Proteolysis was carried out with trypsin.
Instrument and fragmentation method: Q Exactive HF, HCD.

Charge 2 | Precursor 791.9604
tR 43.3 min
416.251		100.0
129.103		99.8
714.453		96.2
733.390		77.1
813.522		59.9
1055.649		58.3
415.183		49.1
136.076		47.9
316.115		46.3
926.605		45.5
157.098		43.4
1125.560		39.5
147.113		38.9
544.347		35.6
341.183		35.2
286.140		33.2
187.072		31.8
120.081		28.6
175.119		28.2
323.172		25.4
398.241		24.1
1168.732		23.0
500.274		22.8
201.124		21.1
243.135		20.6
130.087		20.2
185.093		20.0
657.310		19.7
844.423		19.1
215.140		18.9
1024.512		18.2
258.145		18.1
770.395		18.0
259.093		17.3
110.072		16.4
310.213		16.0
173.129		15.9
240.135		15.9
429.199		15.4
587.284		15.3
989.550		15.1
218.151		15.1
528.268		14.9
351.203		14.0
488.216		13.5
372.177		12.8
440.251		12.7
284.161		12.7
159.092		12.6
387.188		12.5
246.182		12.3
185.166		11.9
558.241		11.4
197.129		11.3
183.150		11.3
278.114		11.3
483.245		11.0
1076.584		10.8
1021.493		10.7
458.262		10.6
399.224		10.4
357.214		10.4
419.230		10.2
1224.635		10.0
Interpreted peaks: none
ID: no confident match
Measured neutral mass: 1581.906 Da